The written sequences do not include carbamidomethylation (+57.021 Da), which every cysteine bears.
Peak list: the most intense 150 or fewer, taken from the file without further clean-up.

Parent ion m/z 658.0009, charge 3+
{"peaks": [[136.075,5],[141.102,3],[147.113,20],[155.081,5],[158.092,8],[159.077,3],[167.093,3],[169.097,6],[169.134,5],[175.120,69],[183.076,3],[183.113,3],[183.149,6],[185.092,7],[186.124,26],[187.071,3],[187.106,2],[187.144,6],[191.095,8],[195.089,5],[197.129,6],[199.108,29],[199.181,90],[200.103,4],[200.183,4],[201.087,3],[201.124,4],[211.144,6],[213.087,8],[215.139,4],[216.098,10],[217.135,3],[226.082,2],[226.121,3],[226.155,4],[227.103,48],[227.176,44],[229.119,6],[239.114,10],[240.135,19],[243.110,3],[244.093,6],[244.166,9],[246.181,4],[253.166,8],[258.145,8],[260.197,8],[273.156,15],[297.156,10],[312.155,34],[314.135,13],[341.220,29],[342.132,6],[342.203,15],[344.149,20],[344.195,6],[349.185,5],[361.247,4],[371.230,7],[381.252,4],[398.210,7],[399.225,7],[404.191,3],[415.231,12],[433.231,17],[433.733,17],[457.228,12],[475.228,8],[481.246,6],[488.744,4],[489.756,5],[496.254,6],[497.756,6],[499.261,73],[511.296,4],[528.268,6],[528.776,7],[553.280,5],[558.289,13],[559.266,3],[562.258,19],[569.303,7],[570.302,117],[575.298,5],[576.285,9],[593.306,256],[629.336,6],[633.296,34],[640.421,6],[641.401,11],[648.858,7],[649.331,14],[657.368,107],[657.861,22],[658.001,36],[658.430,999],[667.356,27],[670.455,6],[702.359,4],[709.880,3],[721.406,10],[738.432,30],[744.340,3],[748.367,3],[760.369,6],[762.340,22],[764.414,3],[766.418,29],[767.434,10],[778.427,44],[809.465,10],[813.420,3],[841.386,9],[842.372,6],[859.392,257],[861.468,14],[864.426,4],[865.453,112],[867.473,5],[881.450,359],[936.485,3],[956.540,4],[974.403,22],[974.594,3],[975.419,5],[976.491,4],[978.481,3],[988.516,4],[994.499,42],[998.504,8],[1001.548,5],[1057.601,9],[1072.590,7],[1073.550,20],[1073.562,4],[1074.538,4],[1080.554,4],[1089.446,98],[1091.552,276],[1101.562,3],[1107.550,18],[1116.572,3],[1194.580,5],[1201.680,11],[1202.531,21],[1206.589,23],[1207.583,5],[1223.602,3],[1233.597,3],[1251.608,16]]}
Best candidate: IRNDAPVDPESGKPFSSR
Assignment confidence: confident, 99%
Next best: none close
Mods: none | Chemical formula: C84H134N26O29 | Calculated mass: 1970.9810 Da | Error: -0.1 ppm | Matched intensity: 45% | Cleavages seen: 13 of 17 | Protein: Xanthine dehydrogenase molybdenum-binding subunit (xdhA2, A0ABY3Z7N3) | Protein positions: 382-399 | Organism: Streptomyces rimosus
Peak identities: 175.120 is y1 +R, 349.185 is y3 +SS, 496.254 is y4 +F, 593.306 is y5 +P, 297.156 is y5++, 721.406 is y6 +K, 778.427 is y7 +G, 865.453 is y8 +S, 433.231 is y8++, 994.499 is y9 +E, 497.756 is y9++, 1091.552 is y10 +P, 1206.589 is y11 +D, 499.261 is b4, 570.302 is b5 +A, 667.356 is b6 +P, 766.418 is b7 +V, 881.450 is b8 +D, 489.756 is b9++ +P, 1107.550 is b10 +E, 1194.580 is b11 +S, 1251.608 is b12 +G, 158.092 is y1-NH3, 575.298 is y5-H2O, 576.285 is y5-NH3, 976.491 is y9-H2O, 488.744 is y9-H2O++, 1073.550 is y10-H2O, 1074.538 is y10-NH3, 253.166 is b2-NH3, 553.280 is b5-NH3, 864.426 is b8-NH3, 1233.597 is b12-H2O, 738.432 is a7, 1223.602 is a12, 658.001 is p+++, 141.102 is int AP-CO, 159.077 is int DA-CO, 169.097 is int AP, 169.134 is int PV-CO, 185.092 is int DP-CO, 186.124 is int GK, 187.071 is int DA, 197.129 is int PV, 199.108 is int PE-CO, 213.087 is int DP, 226.155 is int KP, 227.103 is int PE, 273.156 is int SGK, 312.155 is int PVD, 314.135 is int PES, 342.132 is int DPE, 433.733 is y8++ isotope, 1207.583 is y11 isotope

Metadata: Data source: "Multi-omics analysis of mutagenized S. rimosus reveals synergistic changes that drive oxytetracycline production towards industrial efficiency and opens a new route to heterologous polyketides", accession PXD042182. The biological material was derived from Streptomyces rimosus subsp. rimosus. Protease: trypsin. The instrument in this experiment was Q Exactive HF. Fragment m/z values are singly charged equivalents where a charge could be assigned, and as recorded otherwise.